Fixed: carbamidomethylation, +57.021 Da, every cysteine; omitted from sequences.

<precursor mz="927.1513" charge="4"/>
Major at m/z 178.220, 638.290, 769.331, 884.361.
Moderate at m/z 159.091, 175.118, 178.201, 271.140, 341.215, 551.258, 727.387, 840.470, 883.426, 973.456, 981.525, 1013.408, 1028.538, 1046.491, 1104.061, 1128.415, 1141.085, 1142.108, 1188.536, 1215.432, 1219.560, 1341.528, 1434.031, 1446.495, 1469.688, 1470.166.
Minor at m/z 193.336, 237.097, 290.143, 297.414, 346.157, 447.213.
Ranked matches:
- AK[+114.0429]LNWLSVDFNNWKDWEDDSDEDMSNFDR - 90%
Calculated monoisotopic mass: 3704.5750 Da
Mass error: +0.3 ppm
Cleavages seen: 11 of 28
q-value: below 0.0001
Protein match: Prostaglandin E synthase 3 (PTGES3, Q15185)
Position in protein: 94-122
Species: Homo sapiens
Precursor neutral mass: 3704.576 Da
Residues the ladder does not order: A1-W5, S7-D18, D19-S20, N26-F27
Interpreted peaks: imm W (159.091); y1+ (175.118); y2+ (290.143); y4+ (551.258); y5+ (638.290); b5+ (727.387); y6+ (769.331); b6+ (840.470); y7+ (884.361); y8+ (1013.408); y9+ (1128.415); b18++ (1188.536)

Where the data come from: Material from Homo sapiens was analysed. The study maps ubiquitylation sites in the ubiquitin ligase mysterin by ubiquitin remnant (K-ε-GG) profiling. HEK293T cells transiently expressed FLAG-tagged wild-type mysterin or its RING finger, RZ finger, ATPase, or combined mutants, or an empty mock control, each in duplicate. Sample conditions: strain: HEK293T; material: cells; genotype: mysterin RING finger mutant (H4014N) overexpression; extract: K-ε-GG ubiquitin remnant peptide enrichment. Protein cleavage by trypsin. Fragmentation was carried out by HCD, with Orbitrap Fusion Lumos as the instrument.